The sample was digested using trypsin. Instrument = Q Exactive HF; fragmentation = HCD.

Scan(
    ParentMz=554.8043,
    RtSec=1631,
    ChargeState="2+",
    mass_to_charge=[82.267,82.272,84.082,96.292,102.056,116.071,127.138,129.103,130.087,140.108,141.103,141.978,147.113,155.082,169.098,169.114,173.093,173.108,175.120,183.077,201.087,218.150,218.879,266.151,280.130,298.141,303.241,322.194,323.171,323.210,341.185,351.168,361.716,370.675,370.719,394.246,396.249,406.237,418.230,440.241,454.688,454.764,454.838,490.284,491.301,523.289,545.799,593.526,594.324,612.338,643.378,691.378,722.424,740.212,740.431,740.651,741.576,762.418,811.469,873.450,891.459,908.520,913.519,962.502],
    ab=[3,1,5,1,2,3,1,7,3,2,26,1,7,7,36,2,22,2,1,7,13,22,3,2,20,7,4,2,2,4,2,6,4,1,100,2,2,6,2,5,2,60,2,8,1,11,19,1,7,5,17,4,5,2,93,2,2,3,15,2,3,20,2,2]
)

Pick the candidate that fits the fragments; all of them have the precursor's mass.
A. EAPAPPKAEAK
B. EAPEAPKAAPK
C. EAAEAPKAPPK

Selected: A, EAPAPPKAEAK. The number of matched b and y ions is 18 for A, 9 for B and 6 for C.

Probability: 99%
Peak assignments: 370.719 [y7++], 740.431 [y7], 454.764 [y9++], 169.098 [internal-AP], 141.103 [internal-AP-CO], 173.093 [a2], 218.150 [y2], 280.130 [b3-H2O], 908.520 [y9], 545.799 [precursor-H2O++], 643.378 [y6], 811.469 [y8], 201.087 [b2], 523.289 [internal-PPKAE], 490.284 [y10++], 183.077 [b2-H2O], 594.324 [internal-PPKAEA], 298.141 [b3], 147.113 [y1], 129.103 [y1-H2O], 406.237 [y8++], 351.168 [b4-H2O], 84.082 [immonium K-NH3], 722.424 [y7-H2O], 361.716 [y7-H2O++], 323.210 [internal-PPK], 691.378 [b7], 891.459 [b9], 130.087 [y1-NH3], 762.418 [b8], 418.230 [y4], 394.246 [internal-APPK], 102.056 [a1], 322.194 [y6++], 962.502 [b10], 266.151 [internal-PAP], 873.450 [b9-H2O], 491.301 [internal-PAPPK]